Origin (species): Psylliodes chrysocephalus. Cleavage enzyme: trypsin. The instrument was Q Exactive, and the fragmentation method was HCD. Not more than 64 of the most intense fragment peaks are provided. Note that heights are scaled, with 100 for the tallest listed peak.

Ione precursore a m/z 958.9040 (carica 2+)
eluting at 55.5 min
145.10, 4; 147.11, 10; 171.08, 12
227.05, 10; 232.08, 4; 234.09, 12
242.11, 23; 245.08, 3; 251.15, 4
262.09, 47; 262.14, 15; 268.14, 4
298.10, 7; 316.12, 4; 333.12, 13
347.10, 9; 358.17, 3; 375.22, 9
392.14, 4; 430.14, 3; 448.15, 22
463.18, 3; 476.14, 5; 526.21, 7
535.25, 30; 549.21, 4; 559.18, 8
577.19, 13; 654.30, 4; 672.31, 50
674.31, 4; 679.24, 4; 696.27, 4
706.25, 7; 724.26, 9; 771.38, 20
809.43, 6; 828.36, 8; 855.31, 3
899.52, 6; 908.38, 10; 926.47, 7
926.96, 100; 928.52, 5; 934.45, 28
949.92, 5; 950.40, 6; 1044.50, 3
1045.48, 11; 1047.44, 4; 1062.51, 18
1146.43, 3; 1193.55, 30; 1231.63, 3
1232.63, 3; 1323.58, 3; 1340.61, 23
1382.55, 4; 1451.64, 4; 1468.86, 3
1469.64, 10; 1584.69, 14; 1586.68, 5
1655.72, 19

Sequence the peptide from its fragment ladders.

The 2+ precursor ion, m/z 958.9040, has neutral mass 1915.793 Da.

y series, C-terminal end first, starting from the mass of water plus a proton (19.018):
y1 147.11: +128.09 = K
y2 262.14: +115.03 = D
y3 375.22: +113.08 = L/I
y4 535.25: +160.03 = C(+57.02)
y5 672.31: +137.06 = H
y6 771.38: +99.07 = V
y7 934.45: +163.07 = Y
y8 1062.51: +128.06 = Q
y9 1193.55: +131.04 = M
y10 1340.61: +147.06 = F
y12 1584.69: +244.08 = a gap that fits D + E, or M(+15.99) + P (order open)
y13 1655.72: +71.03 = A
Beyond the last y ion, up to the whole peptide (MH+): 261.08 = a gap that fits C(+57.02) + T, or M(+15.99) + N (order open)

b-ion series, N-terminus onward, starting at 1.007 (a proton):
b2 262.09: +261.08 = a gap that fits C(+57.02) + T, or M(+15.99) + N (order open)
b3 333.12: +71.03 = A
b4 448.15: +115.03 = D
b5 577.19: +129.04 = E
b6 724.26: +147.07 = F
b 1382.55: +658.29 = a stretch that the mass alone does not identify

Reading, N- to C-terminus: <261.08>ADEFMQYVHC(+57.02)LDK (unresolved stretches are given as masses). Leu and Ile weigh the same, so both are written L.

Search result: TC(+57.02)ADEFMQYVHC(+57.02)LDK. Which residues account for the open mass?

261.08 = TC(+57.02) (calculated 261.078)
Its calculated mass is 1915.790 Da, and the precursor gives 1915.793.

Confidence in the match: 99%
Matched peaks: 147.11 y1, 232.08 C(+57.02)A internal, 234.09 a2, 245.08 DE internal, 262.09 b2, 262.14 y2, 298.10 HC(+57.02) internal, 316.12 ADE internal, 333.12 b3, 347.10 C(+57.02)AD internal, 375.22 y3, 392.14 DEF internal, 430.14 b4-H2O, 448.15 b4, 463.18 ADEF internal, 476.14 C(+57.02)ADE internal, 526.21 HC(+57.02)LD internal, 535.25 y4, 559.18 b5-H2O, 577.19 b5, 654.30 y5-H2O, 672.31 y5, 696.27 a6, 706.25 b6-H2O, 724.26 b6, 771.38 y6, 828.36 y13(2+), 908.38 y14(2+), 934.45 y7, 1045.48 y8-NH3, 1062.51 y8, 1193.55 y9, 1323.58 y10-NH3, 1340.61 y10, 1382.55 b11, 1451.64 y11-H2O, 1584.69 y12, 1655.72 y13